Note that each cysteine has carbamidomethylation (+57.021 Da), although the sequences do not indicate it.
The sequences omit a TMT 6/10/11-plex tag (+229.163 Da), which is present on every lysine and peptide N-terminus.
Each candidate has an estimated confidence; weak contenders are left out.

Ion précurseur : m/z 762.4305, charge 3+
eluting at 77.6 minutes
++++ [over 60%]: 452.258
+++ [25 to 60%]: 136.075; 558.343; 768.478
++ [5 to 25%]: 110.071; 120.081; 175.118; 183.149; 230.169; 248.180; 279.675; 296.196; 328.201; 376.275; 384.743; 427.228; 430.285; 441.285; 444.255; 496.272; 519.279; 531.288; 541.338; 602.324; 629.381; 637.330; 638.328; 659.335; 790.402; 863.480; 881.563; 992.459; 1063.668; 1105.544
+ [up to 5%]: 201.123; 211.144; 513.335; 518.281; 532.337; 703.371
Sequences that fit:
* SLQPLLISVLSDSTASPTAR, probability 99%
Mods: only the fixed ones
Formula: C97[13C]4H174N25[15N]O33
Theoretical neutral mass: 2284.2841 Da
Backbone bonds with an ion: 12 of 19
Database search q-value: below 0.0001
Source protein: Interferon-related developmental regulator 2 (Ifrd2, Q9D8U0)
Position in protein: 161-180
Species: Mus musculus
Neutral mass: 2284.270 Da
Order not fixed by the main ion series: S1-L2, P4-L5, I7-V9, S11-D12, P17-A19
Assigned peaks: 175.12 y1, 444.26 y4, 531.29 y5, 602.32 y6, 703.37 y7, 790.40 y8, 992.46 y10, 1105.54 y11, 430.29 b2, 558.34 b3, 768.48 b5, 881.56 b6, 427.23 y4-NH3, 1063.67 b8-H2O, 230.17 whole tag

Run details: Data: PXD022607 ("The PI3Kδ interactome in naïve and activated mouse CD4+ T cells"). Sample source (organism): Mus musculus. Sample conditions: material: CD4+ T cell blasts; extract: streptavidin affinity purification; mixed: p110δ-AviTag vs control pull-down, unstimulated vs TCR-stimulated. Cleaved with trypsin. Instrument = Q Exactive Plus; fragmentation = HCD.